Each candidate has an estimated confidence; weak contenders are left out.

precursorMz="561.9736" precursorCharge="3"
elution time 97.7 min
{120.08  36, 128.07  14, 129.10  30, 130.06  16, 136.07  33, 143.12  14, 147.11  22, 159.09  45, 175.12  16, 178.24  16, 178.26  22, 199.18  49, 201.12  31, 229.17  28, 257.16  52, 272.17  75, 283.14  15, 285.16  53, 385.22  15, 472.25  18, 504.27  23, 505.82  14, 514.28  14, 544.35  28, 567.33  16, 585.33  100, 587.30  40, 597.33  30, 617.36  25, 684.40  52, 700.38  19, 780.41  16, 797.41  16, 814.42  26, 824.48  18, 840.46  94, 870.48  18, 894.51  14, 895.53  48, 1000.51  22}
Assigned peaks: 147.11 -> y1 +K; 385.22 -> y3 +HT; 472.25 -> y4 +S; 585.33 -> y5 +L; 684.40 -> y6 +V; 870.48 -> y7 +W; 587.30 -> b5; 700.38 -> b6 +L; 814.42 -> b7 +N; 1000.51 -> b8 +W; 129.10 -> y1-18; 567.33 -> y5-18; 597.33 -> y10-17^2+; 797.41 -> b7-17; 159.09 -> imm W
Best hit: KESEILNWVLSHTK
Confidence: 0.99
Mods: none; Intensity explained: 38%; Cleavages seen: 8 of 13; Order taken from the database: K1-I5, H12-T13

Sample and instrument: The protein sample was treated with trypsin for digestion. The spectra were recorded with HCD fragmentation.